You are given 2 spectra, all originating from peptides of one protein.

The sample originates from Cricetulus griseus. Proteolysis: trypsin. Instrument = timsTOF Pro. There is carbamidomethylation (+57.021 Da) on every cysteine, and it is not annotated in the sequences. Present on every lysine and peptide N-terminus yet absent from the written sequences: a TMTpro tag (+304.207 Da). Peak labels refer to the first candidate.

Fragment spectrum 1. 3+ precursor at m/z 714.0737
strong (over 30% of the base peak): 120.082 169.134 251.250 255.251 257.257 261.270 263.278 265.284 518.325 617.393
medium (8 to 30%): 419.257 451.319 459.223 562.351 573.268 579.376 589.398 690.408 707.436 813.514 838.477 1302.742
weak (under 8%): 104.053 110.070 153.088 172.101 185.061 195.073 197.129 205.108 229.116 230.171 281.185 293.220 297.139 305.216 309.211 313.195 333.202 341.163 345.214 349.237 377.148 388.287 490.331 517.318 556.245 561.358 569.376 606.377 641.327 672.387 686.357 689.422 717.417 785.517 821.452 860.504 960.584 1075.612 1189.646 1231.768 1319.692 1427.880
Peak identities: 451.319: y1+ +K | 579.376: y2+ +Q | 707.436: y3+ +Q | 838.477: y4+ +M | 419.257: b1+ +N | 518.325: b2+ +V | 617.393: b3+ +V | 813.514: b5+ +PV | 960.584: b6+ +F | 1075.612: b7+ +D | 1189.646: b8+ +N | 1302.742: b9+ +L | 562.351: y2-NH3+ | 689.422: y3-H2O+ | 690.408: y3-NH3+ | 821.452: y4-NH3+ | 490.331: a2+ | 589.398: a3+ | 785.517: a5+ | 377.148: internal FDN | 459.223: internal PVFD | 573.268: internal PVFDN | 104.053: immonium M | 120.082: immonium F | 305.216: cleaved tag
Proposed peptide: NVVPVFDNLMQQK
Certainty: 0.99

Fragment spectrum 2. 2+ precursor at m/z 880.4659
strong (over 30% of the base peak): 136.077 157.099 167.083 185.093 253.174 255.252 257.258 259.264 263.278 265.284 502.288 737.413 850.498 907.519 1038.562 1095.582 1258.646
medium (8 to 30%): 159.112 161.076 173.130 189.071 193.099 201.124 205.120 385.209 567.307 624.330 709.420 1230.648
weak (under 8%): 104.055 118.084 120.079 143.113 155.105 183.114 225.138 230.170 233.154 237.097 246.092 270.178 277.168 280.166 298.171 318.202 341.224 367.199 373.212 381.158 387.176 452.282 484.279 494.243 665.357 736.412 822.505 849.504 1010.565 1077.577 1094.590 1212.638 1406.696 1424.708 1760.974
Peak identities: 118.084: y1+ +V | 205.120: y2+ +S | 318.202: y3+ +I | 502.288: y5+ +PS | 665.357: y6+ +Y | 452.282: b1+ +F | 567.307: b2+ +D | 624.330: b3+ +G | 737.413: b4+ +I | 850.498: b5+ +L | 907.519: b6+ +G | 1038.562: b7+ +M | 1095.582: b8+ +G | 1258.646: b9+ +Y | 484.279: y5-H2O+ | 1077.577: b8-H2O+ | 1424.708: b11-H2O+ | 709.420: a4+ | 822.505: a5+ | 1010.565: a7+ | 1230.648: a9+ | 161.076: internal GM-CO | 167.083: internal PS-H2O | 173.130: internal SI-CO | 183.114: internal SI-H2O | 185.093: internal PS | 189.071: internal GM | 201.124: internal SI | 246.092: internal GMG | 385.209: internal PSIS | 104.055: immonium M | 120.079: immonium F | 136.077: immonium Y
Proposed peptide: FDGILGMGYPSISV
Certainty: 0.99

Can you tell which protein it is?
Cathepsin D (Ctsd, G3I4W7).

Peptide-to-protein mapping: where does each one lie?
FDGILGMGYPSISV (191-204), NVVPVFDNLMQQK (206-218).

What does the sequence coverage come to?
The sequence coverage is 27 of 408 residues, equal to 7%.